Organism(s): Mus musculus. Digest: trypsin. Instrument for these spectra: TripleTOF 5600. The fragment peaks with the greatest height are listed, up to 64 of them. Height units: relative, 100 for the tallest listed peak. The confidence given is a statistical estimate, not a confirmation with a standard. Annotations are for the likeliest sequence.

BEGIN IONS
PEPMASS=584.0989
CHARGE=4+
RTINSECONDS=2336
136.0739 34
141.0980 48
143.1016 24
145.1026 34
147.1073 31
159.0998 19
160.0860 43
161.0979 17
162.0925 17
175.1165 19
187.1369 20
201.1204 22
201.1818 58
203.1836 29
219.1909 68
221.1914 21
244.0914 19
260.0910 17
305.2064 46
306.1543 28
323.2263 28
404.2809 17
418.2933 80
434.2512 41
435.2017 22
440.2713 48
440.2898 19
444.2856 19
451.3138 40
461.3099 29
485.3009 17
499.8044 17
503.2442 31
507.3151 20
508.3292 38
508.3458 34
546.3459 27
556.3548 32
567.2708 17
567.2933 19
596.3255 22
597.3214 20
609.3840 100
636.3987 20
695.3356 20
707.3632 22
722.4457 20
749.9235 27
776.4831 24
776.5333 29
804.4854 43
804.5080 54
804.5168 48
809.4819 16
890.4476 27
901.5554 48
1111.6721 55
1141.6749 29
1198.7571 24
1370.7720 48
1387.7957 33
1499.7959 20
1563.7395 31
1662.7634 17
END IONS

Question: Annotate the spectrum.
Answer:
451.3138: y1
508.3458: y2
609.3840: y3
461.3099: b1
804.5080: b4
901.5554: b5
499.8044: b6^2
1111.6721: b7
556.3548: b7^2
1370.7720: b10
749.9235: b11^2

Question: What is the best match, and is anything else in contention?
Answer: [iTRAQ8plex]-RPVFPPLSGDQLLTGK[iTRAQ8plex] (very strong)

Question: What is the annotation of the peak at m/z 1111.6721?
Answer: m/z 1111.6721 represents b7, namely the first 7 residues (RPVFPPL), charge 1+.